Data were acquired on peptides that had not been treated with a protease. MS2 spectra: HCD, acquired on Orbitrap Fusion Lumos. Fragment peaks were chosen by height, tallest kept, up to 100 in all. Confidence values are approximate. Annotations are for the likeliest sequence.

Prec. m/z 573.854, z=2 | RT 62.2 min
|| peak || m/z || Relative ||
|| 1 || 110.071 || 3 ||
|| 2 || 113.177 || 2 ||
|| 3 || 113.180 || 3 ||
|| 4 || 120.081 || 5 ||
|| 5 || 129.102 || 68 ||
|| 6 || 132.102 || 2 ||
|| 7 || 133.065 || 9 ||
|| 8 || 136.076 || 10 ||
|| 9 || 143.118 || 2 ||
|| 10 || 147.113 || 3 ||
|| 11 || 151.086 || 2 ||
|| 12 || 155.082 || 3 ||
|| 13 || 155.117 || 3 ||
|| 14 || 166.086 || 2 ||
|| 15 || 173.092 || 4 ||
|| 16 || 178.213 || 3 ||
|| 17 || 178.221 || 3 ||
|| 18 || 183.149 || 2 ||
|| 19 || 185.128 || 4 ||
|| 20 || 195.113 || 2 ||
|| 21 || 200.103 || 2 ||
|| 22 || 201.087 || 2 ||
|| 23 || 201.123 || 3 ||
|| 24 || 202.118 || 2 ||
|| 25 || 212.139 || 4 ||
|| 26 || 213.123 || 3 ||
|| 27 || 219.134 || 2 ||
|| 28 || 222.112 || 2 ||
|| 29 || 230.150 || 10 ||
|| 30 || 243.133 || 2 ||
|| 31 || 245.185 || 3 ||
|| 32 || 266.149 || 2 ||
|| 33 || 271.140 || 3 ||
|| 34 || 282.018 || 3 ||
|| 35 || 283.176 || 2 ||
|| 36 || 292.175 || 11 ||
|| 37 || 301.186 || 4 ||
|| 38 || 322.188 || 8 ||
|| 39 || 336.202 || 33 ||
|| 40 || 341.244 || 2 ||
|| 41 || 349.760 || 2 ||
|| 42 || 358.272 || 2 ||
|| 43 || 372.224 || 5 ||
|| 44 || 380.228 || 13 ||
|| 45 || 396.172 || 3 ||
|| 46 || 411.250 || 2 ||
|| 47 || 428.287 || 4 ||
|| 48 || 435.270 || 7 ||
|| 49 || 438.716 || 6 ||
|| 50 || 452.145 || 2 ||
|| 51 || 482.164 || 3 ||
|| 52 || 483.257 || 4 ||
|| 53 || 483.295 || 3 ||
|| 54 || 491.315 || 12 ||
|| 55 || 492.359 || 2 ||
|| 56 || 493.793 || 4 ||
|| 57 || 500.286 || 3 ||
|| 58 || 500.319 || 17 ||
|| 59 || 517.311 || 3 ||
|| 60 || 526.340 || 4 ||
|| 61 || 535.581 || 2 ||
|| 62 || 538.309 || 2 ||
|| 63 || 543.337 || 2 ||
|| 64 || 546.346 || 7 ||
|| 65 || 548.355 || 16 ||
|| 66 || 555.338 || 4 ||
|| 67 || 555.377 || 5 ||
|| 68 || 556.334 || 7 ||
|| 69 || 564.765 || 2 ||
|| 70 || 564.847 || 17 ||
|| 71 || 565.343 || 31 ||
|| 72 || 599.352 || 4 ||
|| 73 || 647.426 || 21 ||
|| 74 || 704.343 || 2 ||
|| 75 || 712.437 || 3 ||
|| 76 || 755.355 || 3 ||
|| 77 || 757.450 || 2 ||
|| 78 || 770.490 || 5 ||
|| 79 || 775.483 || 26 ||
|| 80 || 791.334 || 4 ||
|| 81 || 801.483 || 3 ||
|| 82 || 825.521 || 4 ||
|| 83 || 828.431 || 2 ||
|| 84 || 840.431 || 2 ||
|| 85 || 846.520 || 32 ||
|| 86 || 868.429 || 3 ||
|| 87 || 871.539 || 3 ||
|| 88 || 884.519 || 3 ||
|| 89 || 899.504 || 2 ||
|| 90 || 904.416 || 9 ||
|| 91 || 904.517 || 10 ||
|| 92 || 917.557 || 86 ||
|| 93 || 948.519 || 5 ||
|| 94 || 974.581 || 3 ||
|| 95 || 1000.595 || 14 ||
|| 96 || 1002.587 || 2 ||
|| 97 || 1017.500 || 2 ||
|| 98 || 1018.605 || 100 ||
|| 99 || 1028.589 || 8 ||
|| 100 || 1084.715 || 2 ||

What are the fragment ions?
ion	m/z
y1 +F	166.086
y2 +R	322.188
y3 +I	435.270
y4 +L	548.355
y5 +V	647.426
y6 +Q	775.483
y7 +A	846.520
y8 +A	917.557
y9 +T	1018.605
b2 +KT	230.150
b3 +A	301.186
b4 +A	372.224
b5 +Q	500.286
b6 +V	599.352
b7 +L	712.437
b8 +I	825.521
b9^2+ +R	491.315
y9-18	1000.595
b2-18	212.139
b2-17	213.123
b3-18	283.176
b5-17	483.257
precursor-18^2+	564.847
precursor-17^2+	565.343
internal-TA-18	155.082
internal-TA	173.092
internal-AQ	200.103
internal-AAQ	271.140
Imm-F	120.081

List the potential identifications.
1) KTAAQVLIRF	high
Another precursor seems to contribute: AEM(+15.99)DARTILL (2+), giving y1 132.102, b2 201.087, y2 245.185, y3 358.272, b7 791.334, y7 801.483, b8 904.416, y8 948.519, b9 1017.500